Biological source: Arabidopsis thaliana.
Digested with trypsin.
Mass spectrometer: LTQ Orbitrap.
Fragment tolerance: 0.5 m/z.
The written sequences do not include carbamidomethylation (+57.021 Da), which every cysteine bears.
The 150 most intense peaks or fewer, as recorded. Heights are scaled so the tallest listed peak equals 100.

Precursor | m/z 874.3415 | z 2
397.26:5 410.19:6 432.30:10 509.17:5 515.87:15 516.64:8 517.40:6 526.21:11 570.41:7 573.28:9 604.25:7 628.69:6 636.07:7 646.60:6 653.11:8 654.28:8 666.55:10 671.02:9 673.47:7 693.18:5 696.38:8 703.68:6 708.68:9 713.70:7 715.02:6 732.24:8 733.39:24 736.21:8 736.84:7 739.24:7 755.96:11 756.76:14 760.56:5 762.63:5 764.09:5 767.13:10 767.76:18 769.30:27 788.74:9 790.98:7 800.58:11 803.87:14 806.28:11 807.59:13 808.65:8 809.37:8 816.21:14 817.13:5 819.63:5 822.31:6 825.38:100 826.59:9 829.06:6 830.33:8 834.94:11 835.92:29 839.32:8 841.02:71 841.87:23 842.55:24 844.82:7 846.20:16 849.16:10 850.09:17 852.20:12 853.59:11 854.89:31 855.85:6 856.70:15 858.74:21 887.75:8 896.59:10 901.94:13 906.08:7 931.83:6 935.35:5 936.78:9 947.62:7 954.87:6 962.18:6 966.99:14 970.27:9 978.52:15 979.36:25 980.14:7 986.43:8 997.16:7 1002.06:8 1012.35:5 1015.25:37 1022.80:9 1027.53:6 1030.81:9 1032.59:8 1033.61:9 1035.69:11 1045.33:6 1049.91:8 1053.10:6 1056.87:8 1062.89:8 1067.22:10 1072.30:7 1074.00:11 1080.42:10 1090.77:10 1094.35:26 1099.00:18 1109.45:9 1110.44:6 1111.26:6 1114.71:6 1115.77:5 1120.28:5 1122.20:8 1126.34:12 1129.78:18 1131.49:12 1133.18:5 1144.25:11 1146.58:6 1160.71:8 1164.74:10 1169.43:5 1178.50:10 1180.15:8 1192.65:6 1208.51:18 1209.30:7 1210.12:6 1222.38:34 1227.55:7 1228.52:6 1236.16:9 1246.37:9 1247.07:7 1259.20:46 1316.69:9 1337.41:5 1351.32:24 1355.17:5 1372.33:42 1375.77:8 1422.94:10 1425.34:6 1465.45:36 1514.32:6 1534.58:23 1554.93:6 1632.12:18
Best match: YVILDEMDDQENS[+79.9663]P [very high]
Monoisotopic mass: 1746.6696 Da
Explained intensity: 29%
Peak annotations: 526.21 y4, 604.25 b5, 636.07 y5-H2O, 671.02 y6-H3PO4, 733.39 b6, 769.30 y6, 825.38 precursor-H3PO4^2, 846.20 b7-H2O, 979.36 b8, 997.16 y8-H2O, 1015.25 y8, 1094.35 b9, 1144.25 y9, 1222.38 b10, 1259.20 y10, 1351.32 b11, 1372.33 y11, 1465.45 b12, 1534.58 b13-H3PO4